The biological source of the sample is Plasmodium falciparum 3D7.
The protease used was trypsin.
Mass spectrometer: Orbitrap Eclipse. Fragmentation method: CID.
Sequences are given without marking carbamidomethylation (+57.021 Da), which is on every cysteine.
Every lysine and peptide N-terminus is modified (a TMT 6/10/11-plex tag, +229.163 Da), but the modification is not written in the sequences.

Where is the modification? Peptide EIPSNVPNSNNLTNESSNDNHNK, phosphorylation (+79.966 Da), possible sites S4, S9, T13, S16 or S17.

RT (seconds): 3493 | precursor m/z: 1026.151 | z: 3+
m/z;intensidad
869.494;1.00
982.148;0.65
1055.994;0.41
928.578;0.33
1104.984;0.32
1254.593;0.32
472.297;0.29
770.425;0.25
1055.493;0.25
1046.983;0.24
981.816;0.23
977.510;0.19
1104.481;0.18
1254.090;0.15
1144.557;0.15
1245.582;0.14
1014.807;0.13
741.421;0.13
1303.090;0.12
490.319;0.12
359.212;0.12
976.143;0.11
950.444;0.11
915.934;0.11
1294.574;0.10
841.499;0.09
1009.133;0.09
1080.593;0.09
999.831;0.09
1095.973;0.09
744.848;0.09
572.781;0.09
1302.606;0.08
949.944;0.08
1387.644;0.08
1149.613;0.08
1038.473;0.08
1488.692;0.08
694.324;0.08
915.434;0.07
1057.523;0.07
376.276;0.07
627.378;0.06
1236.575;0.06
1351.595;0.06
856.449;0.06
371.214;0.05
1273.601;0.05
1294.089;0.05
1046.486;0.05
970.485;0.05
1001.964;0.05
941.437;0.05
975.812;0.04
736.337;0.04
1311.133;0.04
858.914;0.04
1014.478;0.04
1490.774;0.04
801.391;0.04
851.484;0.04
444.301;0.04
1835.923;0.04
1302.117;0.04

S9 carries the modification: EIPSNVPNS(ph)NNLTNESSNDNHNK. y11(2+) at 744.848, y14(2+) at 915.434 and y11 at 1488.692 will fit S9 but will not fit T13. There is a fit between b5 at 770.425, b6 at 869.494 and y17(2+) at 1104.481 and S9, and none between b5 at 770.425, b6 at 869.494 and y17(2+) at 1104.481 and S4. Putting the modification on S9 matches y8(2+) at 572.781, y11(2+) at 744.848 and y8 at 1144.557; putting it on S16 does not.

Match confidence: 99%
Fragment assignments: b1 = 359.21; y4(2+) = 371.21; y1 = 376.28; a2 = 444.30; b2 = 472.30; y2 = 490.32; y8(2+) = 572.78; y3 = 627.38; y10(2+) = 694.32; y11-NH3(2+) = 736.34; y4 = 741.42; y11(2+) = 744.85; b5 = 770.43; y12(2+) = 801.39; a6 = 841.50; b6-H2O = 851.48; y5 = 856.45; b6 = 869.49; y14(2+) = 915.43; y14(2+) 13C = 915.93; y15-H3PO4(2+) = 949.94; y15-H3PO4(2+) 13C = 950.44; y6 = 970.49; y17-H3PO4(2+) = 1055.49; y17-H3PO4(2+) 13C = 1055.99; y7 = 1057.52; b8 = 1080.59; y17-NH3(2+) = 1095.97; y17(2+) = 1104.48; y17(2+) 13C = 1104.98; y8 = 1144.56; b9-H3PO4 = 1149.61; y21-H3PO4(2+) = 1254.09; y21-H3PO4(2+) 13C = 1254.59; y9 = 1273.60; y21-NH3(2+) = 1294.57; y21(2+) = 1303.09; y10 = 1387.64; y11 = 1488.69; b12-H3PO4 = 1490.77